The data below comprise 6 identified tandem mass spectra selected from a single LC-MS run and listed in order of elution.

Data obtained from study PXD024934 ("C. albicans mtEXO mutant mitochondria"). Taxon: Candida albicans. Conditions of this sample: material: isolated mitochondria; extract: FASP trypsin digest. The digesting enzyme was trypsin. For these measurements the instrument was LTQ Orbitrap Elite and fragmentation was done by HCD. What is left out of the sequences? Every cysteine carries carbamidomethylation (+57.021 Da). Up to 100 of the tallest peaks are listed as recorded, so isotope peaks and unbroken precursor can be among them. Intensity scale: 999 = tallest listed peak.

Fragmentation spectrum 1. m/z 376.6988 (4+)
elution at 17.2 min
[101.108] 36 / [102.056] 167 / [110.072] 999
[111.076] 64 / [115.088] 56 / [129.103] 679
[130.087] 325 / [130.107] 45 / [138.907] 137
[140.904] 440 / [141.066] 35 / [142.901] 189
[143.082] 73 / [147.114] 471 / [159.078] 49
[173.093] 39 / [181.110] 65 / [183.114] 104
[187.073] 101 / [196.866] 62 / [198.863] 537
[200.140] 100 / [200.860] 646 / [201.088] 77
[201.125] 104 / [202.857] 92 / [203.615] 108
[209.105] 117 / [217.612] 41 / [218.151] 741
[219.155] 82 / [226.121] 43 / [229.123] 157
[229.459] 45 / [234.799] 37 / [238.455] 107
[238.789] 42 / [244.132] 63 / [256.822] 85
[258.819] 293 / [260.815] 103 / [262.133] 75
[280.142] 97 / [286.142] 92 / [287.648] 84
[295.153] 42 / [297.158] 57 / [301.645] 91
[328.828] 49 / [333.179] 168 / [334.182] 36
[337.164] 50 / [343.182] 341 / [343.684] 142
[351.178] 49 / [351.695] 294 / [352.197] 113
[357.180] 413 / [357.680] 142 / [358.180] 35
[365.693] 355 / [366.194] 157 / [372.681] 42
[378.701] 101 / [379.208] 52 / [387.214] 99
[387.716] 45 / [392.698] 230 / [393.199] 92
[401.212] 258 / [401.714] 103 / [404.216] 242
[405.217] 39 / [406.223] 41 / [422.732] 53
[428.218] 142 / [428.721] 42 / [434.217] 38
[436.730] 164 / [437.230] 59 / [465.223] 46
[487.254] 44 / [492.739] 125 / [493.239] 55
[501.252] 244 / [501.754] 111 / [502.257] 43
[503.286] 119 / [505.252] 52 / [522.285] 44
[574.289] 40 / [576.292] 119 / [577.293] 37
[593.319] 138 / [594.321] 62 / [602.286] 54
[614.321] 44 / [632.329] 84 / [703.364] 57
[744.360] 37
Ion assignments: a1 = 101.108; imm E = 102.056; imm H = 110.072; imm H isotope = 111.076; internal-AA-CO = 115.088; y1-H2O = 129.103; y1-NH3 = 130.087; y1-H2O isotope = 130.107; internal-AA = 143.082; y1 = 147.114; internal-AD-CO = 159.078; internal-AE-CO = 173.093; internal-AH-CO = 181.110; internal-AD = 187.073; y2-H2O = 200.140; internal-AE = 201.088; y2-NH3 = 201.125; internal-AH = 209.105; b5-NH3++ = 217.612; y2 = 218.151; y2 isotope = 219.155; b3-NH3 = 226.121; b8+++ = 244.132; internal-AHA = 280.142; internal-VAD = 286.142; y3 = 333.179; y3 isotope = 334.182; internal-GAHA = 337.164; y7-H2O++ = 343.182; y7-H2O++ isotope = 343.684; internal-AHAA = 351.178; b8-NH3++ = 357.180; b8-NH3++ isotope = 357.680; b8-NH3++ 2nd isotope = 358.180; b8++ = 365.693; b8++ isotope = 366.194; y8-H2O++ = 378.701; b9-NH3++ = 392.698; b9-NH3++ isotope = 393.199; b9++ = 401.212; b9++ isotope = 401.714; y4 = 404.216; y4 isotope = 405.217; b10-NH3++ = 428.218; b10-NH3++ isotope = 428.721; b5-NH3 = 434.217; b10++ = 436.730; b10++ isotope = 437.230; b11-NH3++ = 492.739; b11-NH3++ isotope = 493.239; b11++ = 501.252; b11++ isotope = 501.754; b11++ 2nd isotope = 502.257; y5 = 503.286; b6-NH3 = 505.252; b6 = 522.285; b7-NH3 = 576.292; b7-NH3 isotope = 577.293; b7 = 593.319; b7 isotope = 594.321; y6-H2O = 614.321; y6 = 632.329; y7 = 703.364
Proposed peptides:
1) KGGAHAAHAAEVADAK (99%)
Formula: C63H102N22O21 | Precursor error: +4.7 ppm | Intensity explained: 67% | Cleavages seen: 10 of 15 | Protein: Small ribosomal subunit protein eS8 (RPS8A, Q59T44) | Measured neutral mass: 1502.766 Da

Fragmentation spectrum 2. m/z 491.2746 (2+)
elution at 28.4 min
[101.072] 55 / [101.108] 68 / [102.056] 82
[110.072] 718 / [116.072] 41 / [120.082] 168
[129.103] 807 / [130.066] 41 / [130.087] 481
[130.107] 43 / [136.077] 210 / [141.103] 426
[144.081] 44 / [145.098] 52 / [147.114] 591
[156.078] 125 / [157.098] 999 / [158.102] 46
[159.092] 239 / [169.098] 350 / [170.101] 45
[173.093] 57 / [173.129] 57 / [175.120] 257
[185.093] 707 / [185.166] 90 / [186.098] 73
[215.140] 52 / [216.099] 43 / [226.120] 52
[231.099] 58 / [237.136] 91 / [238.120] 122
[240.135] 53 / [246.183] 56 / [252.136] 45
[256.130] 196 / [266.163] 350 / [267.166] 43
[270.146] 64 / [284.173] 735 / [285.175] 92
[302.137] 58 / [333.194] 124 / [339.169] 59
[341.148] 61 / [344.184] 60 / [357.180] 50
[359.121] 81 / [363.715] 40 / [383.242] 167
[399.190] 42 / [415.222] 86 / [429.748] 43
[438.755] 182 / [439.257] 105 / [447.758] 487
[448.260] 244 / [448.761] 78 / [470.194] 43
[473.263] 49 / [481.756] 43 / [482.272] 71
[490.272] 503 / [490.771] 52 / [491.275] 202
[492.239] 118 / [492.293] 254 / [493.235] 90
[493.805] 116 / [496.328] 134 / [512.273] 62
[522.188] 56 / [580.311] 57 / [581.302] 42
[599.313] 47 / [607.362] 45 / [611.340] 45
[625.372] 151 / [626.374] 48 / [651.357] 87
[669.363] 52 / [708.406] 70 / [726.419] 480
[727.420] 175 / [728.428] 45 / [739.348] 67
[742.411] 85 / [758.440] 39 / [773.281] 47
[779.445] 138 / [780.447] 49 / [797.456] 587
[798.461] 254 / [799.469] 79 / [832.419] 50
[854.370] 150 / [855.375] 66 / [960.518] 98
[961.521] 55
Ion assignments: imm K = 101.108; imm E = 102.056; imm H = 110.072; y1-H2O = 129.103; y1-NH3 = 130.087; y1-H2O isotope = 130.107; internal-PA-CO = 141.103; internal-AT-CO = 145.098; y1 = 147.114; a2 = 157.098; a2 isotope = 158.102; internal-PA = 169.098; internal-PA isotope = 170.101; internal-AT = 173.093; b2 = 185.093; b2 isotope = 186.098; internal-TE = 231.099; internal-VH = 237.136; b3-H2O = 238.120; internal-PAT-H2O = 252.136; b3 = 256.130; y2-H2O = 266.163; y2-H2O isotope = 267.166; internal-PAT = 270.146; y2 = 284.173; y2 isotope = 285.175; internal-ATE = 302.137; b4-H2O = 339.169; internal-TEL = 344.184; b4 = 357.180; y6++ = 363.715; y3 = 383.242; internal-PATE = 399.190; internal-ATEL = 415.222; y8-H2O++ = 438.755; y8-H2O++ isotope = 439.257; y8++ = 447.758; y8++ isotope = 448.260; y8++ 2nd isotope = 448.761; prec-H2O++ = 482.272; prec++ = 491.275; y4 = 496.328; internal-PATEL = 512.273; b6-H2O = 581.302; b6 = 599.313; y5-H2O = 607.362; internal-PATELV = 611.340; y5 = 625.372; y5 isotope = 626.374; y6-H2O = 708.406; y6 = 726.419; y6 isotope = 727.420; y6 2nd isotope = 728.428; y7-H2O = 779.445; y7-H2O isotope = 780.447; y7 = 797.456; y7 isotope = 798.461; y7 2nd isotope = 799.469
Proposed peptides:
1) SPATELVHK (99%)
Formula: C43H72N12O14 | Precursor error: +5.7 ppm | Intensity explained: 74% | Cleavages seen: 8 of 8 | Protein: Mrs7p (MRS7, A0A1D8PCG9) | Measured neutral mass: 980.535 Da

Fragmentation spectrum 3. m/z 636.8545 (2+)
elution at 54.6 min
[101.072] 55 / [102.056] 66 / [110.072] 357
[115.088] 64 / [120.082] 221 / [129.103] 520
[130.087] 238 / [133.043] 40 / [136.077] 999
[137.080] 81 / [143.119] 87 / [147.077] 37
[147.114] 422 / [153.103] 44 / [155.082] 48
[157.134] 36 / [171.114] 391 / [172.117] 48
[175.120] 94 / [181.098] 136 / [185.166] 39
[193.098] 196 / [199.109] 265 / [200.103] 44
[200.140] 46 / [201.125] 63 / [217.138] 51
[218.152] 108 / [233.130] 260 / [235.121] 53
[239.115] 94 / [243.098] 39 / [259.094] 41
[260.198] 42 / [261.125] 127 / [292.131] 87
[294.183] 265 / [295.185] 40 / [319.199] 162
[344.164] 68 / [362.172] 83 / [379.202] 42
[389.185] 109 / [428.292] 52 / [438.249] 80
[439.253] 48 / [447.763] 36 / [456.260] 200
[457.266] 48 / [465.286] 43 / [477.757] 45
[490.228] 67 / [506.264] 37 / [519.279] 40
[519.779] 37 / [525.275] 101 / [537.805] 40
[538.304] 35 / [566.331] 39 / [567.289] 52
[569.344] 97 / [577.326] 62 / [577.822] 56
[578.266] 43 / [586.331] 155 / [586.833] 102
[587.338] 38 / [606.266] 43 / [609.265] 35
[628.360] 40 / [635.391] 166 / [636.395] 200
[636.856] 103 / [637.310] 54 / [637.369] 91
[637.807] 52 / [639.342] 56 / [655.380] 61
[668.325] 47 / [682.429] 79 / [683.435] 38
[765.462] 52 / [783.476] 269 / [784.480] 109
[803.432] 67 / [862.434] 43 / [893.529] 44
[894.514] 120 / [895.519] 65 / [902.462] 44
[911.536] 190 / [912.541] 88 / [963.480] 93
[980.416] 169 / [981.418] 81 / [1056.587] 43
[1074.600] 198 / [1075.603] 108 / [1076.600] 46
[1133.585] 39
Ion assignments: imm Q = 101.072; imm H = 110.072; y1-H2O = 129.103; y1-NH3 = 130.087; imm Y = 136.077; imm Y isotope = 137.080; y1 = 147.114; a2 = 171.114; a2 isotope = 172.117; b2-H2O = 181.098; b2 = 199.109; y2-H2O = 200.140; y2-NH3 = 201.125; y2 = 218.152; internal-PY-CO = 233.130; internal-HT = 239.115; internal-PY = 261.125; internal-YQ = 292.131; y3 = 319.199; b3-H2O = 344.164; b3 = 362.172; internal-PYQ = 389.185; y4-H2O = 438.249; y4-H2O isotope = 439.253; y8-NH3++ = 447.763; y4 = 456.260; y4 isotope = 457.266; internal-TLLH = 465.286; b8++ = 477.757; b4 = 490.228; internal-YQTL = 506.264; b9-H2O++ = 519.279; b9-H2O++ isotope = 519.779; y9++ = 537.805; y9++ isotope = 538.304; y5 = 569.344; y10-H2O++ = 577.326; y10++ = 586.331; y10++ isotope = 586.833; y10++ 2nd isotope = 587.338; prec++ = 636.856; y6 = 682.429; y6 isotope = 683.435; y7-H2O = 765.462; y7 = 783.476; y7 isotope = 784.480; y8-H2O = 893.529; y8-NH3 = 894.514; y8-NH3 isotope = 895.519; y8 = 911.536; y8 isotope = 912.541; y9-H2O = 1056.587; y9 = 1074.600; y9 isotope = 1075.603; y9 2nd isotope = 1076.600
Proposed peptides:
1) TPYQTLLHTAK (99%)
Formula: C58H93N15O17 | Precursor error: +5.5 ppm | Intensity explained: 69% | Cleavages seen: 10 of 10 | Protein: Mitochondrial 37S ribosomal protein RSM26 (CAALFM_C504530WA, Q5AK82) | Measured neutral mass: 1271.694 Da

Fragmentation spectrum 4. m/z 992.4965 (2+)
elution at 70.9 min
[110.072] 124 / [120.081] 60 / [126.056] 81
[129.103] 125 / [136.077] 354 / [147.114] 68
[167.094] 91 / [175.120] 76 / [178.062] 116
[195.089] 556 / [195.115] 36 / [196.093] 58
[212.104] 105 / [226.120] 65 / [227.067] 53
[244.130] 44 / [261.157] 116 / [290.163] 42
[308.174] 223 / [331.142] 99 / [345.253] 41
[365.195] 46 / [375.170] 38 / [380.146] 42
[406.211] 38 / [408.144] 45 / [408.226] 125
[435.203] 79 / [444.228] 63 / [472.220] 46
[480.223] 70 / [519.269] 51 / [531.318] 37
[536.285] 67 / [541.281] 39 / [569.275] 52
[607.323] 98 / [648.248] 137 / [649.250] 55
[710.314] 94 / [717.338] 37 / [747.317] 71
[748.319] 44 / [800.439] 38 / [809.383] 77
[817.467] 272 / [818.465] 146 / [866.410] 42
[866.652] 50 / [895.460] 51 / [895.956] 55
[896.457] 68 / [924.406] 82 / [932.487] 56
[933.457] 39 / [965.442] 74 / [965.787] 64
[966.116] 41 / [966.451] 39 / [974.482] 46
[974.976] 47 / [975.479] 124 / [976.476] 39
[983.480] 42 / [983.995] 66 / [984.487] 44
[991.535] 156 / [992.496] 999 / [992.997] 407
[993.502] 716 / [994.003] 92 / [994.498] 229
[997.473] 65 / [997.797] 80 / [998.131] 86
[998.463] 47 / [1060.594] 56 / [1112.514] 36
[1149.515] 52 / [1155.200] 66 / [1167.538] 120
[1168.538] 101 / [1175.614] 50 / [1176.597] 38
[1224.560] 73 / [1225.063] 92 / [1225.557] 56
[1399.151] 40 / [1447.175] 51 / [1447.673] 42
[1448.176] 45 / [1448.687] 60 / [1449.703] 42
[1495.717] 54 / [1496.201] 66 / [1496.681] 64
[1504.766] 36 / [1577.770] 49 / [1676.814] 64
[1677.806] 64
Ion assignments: imm H = 110.072; imm F = 120.081; y1-H2O = 129.103; y1 = 147.114; a2 = 167.094; b2 = 195.089; b2 isotope = 196.093; y2-NH3 = 244.130; y2 = 261.157; b3-H2O = 290.163; b3 = 308.174; b4 = 365.195; y3 = 408.226; b5 = 480.223; y4 = 536.285; y5 = 607.323; b7 = 710.314; y7-NH3 = 800.439; b8 = 809.383; y7 = 817.467; y7 isotope = 818.465; y16++ = 895.460; y16++ isotope = 895.956; y16++ 2nd isotope = 896.457; b9 = 924.406; y8 = 932.487; prec-H2O++ = 983.480; prec-NH3++ = 983.995; prec++ = 992.496; prec++ isotope = 992.997; prec++ 2nd isotope = 993.502; prec++ 3rd isotope = 994.003; y9 = 1060.594; b11-H2O = 1149.515; b11 = 1167.538; b11 isotope = 1168.538; y10 = 1175.614; y13 = 1504.766; y15 = 1676.814; y15 isotope = 1677.806
Proposed peptides:
1) GHLGDTEVDKDPLAQFNK (99%)
Formula: C86H134N24O30 | Precursor error: +4.4 ppm | Intensity explained: 58% | Cleavages seen: 14 of 17 | Protein: pyridoxal 5'-phosphate synthase (PDX3, A0A1D8PSU2) | Measured neutral mass: 1982.978 Da

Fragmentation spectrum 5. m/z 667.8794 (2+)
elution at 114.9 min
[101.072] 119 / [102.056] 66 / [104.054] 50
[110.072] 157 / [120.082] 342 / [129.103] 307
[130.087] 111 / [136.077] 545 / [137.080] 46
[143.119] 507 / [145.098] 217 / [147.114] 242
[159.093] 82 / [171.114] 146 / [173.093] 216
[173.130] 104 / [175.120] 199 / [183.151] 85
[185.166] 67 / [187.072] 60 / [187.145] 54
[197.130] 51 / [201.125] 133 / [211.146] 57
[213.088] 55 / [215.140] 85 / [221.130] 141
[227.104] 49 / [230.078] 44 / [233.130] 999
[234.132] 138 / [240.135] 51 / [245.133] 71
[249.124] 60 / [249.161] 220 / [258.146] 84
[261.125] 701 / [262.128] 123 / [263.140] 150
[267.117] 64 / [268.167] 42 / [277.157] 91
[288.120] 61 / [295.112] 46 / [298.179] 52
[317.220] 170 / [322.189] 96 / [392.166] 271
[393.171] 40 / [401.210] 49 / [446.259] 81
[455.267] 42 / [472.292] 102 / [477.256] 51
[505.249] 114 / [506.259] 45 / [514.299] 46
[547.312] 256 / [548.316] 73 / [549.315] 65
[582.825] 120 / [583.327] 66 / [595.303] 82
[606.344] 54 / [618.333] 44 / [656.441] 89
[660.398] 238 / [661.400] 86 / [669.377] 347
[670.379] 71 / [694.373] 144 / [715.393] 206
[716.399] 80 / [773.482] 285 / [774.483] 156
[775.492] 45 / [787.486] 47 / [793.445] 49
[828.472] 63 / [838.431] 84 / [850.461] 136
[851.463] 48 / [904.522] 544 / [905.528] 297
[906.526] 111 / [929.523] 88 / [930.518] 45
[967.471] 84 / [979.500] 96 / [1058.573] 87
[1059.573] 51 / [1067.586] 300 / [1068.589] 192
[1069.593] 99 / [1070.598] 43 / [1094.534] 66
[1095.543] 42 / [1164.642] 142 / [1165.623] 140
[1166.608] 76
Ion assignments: imm E = 102.056; imm M = 104.054; y1-H2O = 129.103; y1-NH3 = 130.087; imm Y = 136.077; imm Y isotope = 137.080; a2 = 143.119; y1 = 147.114; b2 = 171.114; b3 = 268.167; internal-TEG = 288.120; y3 = 317.220; y6-NH3++ = 322.189; internal-PYM = 392.166; internal-PYM isotope = 393.171; internal-PYML = 505.249; y5 = 547.312; y5 isotope = 548.316; y10++ = 582.825; y10++ isotope = 583.327; internal-PYMLI = 618.333; y6 = 660.398; y6 isotope = 661.400; y7 = 773.482; y7 isotope = 774.483; y7 2nd isotope = 775.492; y8 = 904.522; y8 isotope = 905.528; y8 2nd isotope = 906.526; y9 = 1067.586; y9 isotope = 1068.589; y9 2nd isotope = 1069.593; y9 3rd isotope = 1070.598; y10 = 1164.642
Proposed peptides:
1) AVPYMLITEGIK (99%)
Formula: C62H103N13O17S | Precursor error: +9.5 ppm | Intensity explained: 43% | Cleavages seen: 8 of 11 | Protein: 5-demethoxyubiquinone hydroxylase, mitochondrial (COQ7, A0A1D8PN46) | Measured neutral mass: 1333.744 Da

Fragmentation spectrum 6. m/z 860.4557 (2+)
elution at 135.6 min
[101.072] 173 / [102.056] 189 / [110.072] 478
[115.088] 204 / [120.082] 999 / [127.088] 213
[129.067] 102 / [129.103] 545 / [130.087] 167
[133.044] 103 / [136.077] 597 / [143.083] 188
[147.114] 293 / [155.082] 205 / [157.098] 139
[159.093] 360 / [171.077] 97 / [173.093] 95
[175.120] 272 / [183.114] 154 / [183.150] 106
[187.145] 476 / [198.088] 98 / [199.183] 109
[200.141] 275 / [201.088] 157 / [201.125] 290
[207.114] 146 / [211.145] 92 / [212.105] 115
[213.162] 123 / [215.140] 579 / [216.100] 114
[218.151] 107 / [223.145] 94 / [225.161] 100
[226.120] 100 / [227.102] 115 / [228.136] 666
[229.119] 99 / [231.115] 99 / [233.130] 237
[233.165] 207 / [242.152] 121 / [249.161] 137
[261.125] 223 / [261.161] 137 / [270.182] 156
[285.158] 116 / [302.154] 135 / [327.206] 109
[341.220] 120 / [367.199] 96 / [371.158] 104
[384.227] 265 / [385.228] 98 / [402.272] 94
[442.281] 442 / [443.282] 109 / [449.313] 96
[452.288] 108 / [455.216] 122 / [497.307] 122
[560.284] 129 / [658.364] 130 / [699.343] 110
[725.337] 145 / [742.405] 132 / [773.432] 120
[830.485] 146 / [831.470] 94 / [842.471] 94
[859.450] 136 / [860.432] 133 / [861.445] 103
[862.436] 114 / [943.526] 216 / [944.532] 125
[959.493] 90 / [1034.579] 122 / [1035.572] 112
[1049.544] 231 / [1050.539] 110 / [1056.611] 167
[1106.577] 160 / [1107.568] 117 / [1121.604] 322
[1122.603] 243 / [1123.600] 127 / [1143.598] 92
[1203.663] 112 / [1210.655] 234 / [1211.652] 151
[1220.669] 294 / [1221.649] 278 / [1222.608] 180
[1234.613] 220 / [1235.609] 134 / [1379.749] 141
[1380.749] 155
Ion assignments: a1 = 101.072; imm E = 102.056; imm F = 120.082; y1 = 175.120; b2-H2O = 198.088; b2 = 216.100; b4-NH3 = 371.158; y4 = 442.281; y4 isotope = 443.282; y6 = 658.364; y8 = 842.471; y9 = 943.526; y10 = 1056.611; y11 = 1203.663
Proposed peptides:
1) QSTAEFLTAITDPIGR (99%)
Formula: C75H122N20O26 | Precursor error: +7.5 ppm | Intensity explained: 17% | Cleavages seen: 8 of 15 | Protein: ATP-binding cassette transporter (SNQ2, A0A1D8PQ95) | Measured neutral mass: 1718.897 Da
Likely interfering peptide: GVINIVSGFGATAGAAIAK (2+), giving y1 = 147.114; b2 = 157.098; y2 = 218.151; b3 = 270.182; b4 = 384.227; y4 = 402.272; b10 = 944.532; y13 = 1121.604; y14 = 1220.669